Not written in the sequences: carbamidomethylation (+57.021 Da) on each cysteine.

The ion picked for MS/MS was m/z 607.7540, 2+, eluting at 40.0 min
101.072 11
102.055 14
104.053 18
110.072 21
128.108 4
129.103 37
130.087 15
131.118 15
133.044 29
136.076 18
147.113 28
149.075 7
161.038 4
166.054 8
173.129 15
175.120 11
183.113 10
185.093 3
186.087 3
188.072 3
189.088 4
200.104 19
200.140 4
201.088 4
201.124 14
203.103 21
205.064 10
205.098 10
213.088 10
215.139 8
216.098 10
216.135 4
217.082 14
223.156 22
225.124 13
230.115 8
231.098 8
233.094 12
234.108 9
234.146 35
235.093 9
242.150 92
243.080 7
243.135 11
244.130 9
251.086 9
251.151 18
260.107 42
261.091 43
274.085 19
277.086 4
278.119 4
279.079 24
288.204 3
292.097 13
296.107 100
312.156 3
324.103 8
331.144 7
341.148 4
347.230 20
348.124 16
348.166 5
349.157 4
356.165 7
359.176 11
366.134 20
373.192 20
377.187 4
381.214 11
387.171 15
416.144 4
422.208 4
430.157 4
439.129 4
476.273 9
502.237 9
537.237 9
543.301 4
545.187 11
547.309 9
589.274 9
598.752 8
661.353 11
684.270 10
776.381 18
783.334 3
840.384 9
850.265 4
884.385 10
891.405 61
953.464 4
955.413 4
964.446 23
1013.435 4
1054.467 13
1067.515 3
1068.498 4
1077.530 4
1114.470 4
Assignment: CYDDNAEISK
Certainty: almost certain, 99%
PTMs: only the fixed ones | Precursor mass error: +1.1 ppm | Matched intensity: 33% | Bond coverage: 9 of 9 | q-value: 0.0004 | Precursor neutral mass: 1213.493 Da | Residues whose order the peaks leave open: none
What each peak is: y_1 at 147.113, y_2 at 234.146, y_3 at 347.230, y_4 at 476.273, y_5 at 547.309, y_6 at 661.353, y_7 at 776.381, y_8 at 891.405, y_9 at 1054.467, b_2 at 324.103, b_3 at 439.129, y_1-H2O at 129.103, y_1-NH3 at 130.087, y_2-H2O at 216.135, b_7-H2O at 850.265, a_1 at 133.044, a_2 at 296.107, precursor-H2O++ at 598.752, int DDNA at 416.144, int DNAE at 430.157, Imm-E at 102.055, Imm-Y at 136.076

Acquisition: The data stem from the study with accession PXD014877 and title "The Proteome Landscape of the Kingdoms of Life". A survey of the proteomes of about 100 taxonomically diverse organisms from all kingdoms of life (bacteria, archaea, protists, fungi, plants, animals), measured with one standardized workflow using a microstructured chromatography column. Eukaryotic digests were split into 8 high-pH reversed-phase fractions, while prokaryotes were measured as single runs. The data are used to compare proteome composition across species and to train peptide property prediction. The sample: organism: Gallus gallus; fraction: high-pH fraction 7. The digest was prepared with trypsin. How were the spectra acquired? On Q Exactive, using HCD.